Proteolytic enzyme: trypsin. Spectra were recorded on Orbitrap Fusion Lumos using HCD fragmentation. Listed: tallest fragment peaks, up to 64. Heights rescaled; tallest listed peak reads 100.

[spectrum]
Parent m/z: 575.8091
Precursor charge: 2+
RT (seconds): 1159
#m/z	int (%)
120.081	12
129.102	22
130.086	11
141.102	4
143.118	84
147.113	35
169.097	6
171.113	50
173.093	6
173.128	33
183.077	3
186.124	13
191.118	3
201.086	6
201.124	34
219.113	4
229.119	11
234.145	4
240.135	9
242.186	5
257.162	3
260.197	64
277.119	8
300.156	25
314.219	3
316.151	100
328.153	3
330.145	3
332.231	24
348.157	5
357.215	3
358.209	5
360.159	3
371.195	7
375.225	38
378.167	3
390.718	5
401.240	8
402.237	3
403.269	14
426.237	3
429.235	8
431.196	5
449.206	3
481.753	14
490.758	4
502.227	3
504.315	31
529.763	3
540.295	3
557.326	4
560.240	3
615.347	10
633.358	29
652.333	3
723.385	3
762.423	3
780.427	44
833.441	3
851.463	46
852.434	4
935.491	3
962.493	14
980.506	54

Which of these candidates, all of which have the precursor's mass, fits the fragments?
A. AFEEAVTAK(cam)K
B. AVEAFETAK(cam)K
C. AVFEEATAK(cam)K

B
The b and y ion matches total 8 for A, 15 for B and 9 for C.

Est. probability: 0.90
Explained peaks:
120.081,Imm-F
129.102,y1-H2O+
130.086,y1-NH3+
143.118,a2+
147.113,y1+
171.113,b2+
173.093,int TA
183.077,int EA-H2O
191.118,int AF-CO
201.086,int EA
201.124,int VE-CO
219.113,int AF
229.119,int VE
257.162,int AK(cam)
277.119,int FE
300.156,b3+
314.219,y2-H2O+
330.145,int EAF-H2O
332.231,y2+
348.157,int EAF
358.209,int TAK(cam)
360.159,int FET-H2O
371.195,b4+
378.167,int FET
390.718,y6++
403.269,y3+
426.237,y7++
449.206,int AFET
481.753,y8-H2O++
490.758,y8++
504.315,y4+
540.295,y9++
615.347,y5-H2O+
633.358,y5+
762.423,y6-H2O+
780.427,y6+
851.463,y7+
962.493,y8-H2O+
980.506,y8+